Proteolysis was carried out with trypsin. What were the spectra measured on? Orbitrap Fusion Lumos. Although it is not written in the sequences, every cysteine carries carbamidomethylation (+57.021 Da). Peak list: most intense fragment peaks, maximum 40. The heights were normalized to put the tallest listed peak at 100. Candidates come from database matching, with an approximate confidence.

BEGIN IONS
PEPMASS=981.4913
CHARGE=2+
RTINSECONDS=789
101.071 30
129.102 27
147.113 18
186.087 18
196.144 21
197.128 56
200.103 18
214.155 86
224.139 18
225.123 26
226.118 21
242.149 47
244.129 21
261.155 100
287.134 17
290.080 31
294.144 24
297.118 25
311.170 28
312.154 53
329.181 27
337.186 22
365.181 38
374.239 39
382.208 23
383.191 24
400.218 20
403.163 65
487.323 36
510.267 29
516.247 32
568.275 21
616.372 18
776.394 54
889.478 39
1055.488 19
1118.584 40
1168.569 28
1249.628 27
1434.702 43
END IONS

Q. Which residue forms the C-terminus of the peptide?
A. Lysine, symbol K.

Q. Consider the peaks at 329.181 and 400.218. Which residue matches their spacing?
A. The difference is 71.037, which corresponds to alanine (A), residue mass 71.037.

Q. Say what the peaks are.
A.
147.113: y1 +K
261.155: y2 +N
374.239: y3 +I
487.323: y4 +L
776.394: y6 +CE
889.478: y7 +L
1118.584: y9 +TQ
1249.628: y10 +M
1434.702: y12 +GQ
242.149: b2 +QL
329.181: b3 +S
400.218: b4 +A
129.102: y1-H2O
244.129: y2-NH3
224.139: b2-H2O
225.123: b2-NH3
311.170: b3-H2O
312.154: b3-NH3
382.208: b4-H2O
383.191: b4-NH3
510.267: b5-H2O
568.275: b6-NH3
1055.488: b10-H2O
1168.569: b11-H2O
101.071: a1
214.155: a2
186.087: QG internal
200.103: AQ internal
287.134: SAQ internal
290.080: CE internal
403.163: LCE internal
516.247: LCEL internal

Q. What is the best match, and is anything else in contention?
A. QLSAQGQMTQLCELINK, probability 99%

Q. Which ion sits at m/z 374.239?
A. The identity of the m/z 374.239 peak is y3: the last 3 residues (INK), charge 1+.

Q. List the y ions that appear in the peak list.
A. y1, y2, y3, y4, y6, y7, y9, y10 and y12.

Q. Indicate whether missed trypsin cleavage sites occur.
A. There are none.